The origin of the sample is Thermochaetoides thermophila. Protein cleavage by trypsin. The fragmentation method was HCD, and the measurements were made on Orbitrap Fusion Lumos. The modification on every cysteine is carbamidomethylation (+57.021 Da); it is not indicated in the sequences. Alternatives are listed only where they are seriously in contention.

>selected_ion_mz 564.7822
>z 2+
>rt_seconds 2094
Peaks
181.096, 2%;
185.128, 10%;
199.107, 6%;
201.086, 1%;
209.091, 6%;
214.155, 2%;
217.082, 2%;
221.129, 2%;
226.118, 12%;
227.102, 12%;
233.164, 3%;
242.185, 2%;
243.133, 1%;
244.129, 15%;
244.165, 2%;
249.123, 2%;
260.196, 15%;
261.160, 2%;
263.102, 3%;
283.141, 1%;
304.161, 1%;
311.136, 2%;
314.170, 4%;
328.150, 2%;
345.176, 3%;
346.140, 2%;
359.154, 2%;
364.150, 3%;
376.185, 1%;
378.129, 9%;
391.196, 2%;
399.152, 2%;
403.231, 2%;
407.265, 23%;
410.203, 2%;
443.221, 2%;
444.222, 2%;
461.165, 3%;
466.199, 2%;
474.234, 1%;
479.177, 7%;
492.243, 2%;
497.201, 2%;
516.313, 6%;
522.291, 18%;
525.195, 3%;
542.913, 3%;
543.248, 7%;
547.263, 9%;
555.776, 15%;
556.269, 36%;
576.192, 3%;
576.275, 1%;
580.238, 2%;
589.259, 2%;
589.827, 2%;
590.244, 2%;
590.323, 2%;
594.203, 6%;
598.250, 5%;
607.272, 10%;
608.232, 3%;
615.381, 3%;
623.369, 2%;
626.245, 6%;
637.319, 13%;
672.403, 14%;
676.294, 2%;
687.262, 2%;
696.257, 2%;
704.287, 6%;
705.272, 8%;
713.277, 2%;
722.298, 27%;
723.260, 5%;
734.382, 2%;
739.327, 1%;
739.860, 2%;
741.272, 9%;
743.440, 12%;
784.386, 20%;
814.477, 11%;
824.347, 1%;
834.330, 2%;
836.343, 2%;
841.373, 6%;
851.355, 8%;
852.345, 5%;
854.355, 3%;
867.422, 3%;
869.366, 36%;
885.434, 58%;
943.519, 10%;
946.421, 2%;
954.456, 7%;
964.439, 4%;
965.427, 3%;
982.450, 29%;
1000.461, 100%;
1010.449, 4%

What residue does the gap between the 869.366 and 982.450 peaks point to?
The two peaks differ by 113.084; this matches leucine or isoleucine (L/I), residue mass 113.084.

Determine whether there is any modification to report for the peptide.
No modification to report.

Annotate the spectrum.
y2 +IK at 260.196, y3 +F at 407.265, y4 +D at 522.291, y5 +D at 637.319, y6 +F at 784.386, y7 +T at 885.434, y7++ at 443.221, y8 +D at 1000.461, b2 +KD at 244.129, b3 +T at 345.176, b4 +F at 492.243, b5 +D at 607.272, b6 +D at 722.298, b7 +F at 869.366, b8 +I at 982.450, y2-H2O at 242.185, y7-H2O at 867.422, b2-H2O at 226.118, b2-NH3 at 227.102, b3-NH3 at 328.150, b4-H2O at 474.234, b5-H2O at 589.259, b5-NH3 at 590.244, b6-H2O at 704.287, b6-NH3 at 705.272, b7-H2O at 851.355, b7-NH3 at 852.345, b8-H2O at 964.439, b8-NH3 at 965.427, a7 at 841.373, a8 at 954.456, prec-H2O++ at 555.776, prec-NH3++ at 556.269, internal-DT at 217.082, internal-TF-CO at 221.129, internal-FI-CO at 233.164, internal-TF at 249.123, internal-FI at 261.160, internal-FD at 263.102, internal-DTF-H2O at 346.140, internal-DTF at 364.150, internal-DFI at 376.185, internal-FDD at 378.129, internal-DTFD at 479.177, internal-FDDF at 525.195

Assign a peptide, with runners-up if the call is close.
KDTFDDFIK
Reliability: 0.99
Also possible: nothing close
Probably co-isolated: ALEAAGVIVER (2+, m/z 564.32): b2 at 185.128, y2 at 304.161, b3 at 314.170, y3 at 403.231, y4 at 516.313, y5 at 615.381, y6 at 672.403, y7 at 743.440, y8 at 814.477, y9 at 943.519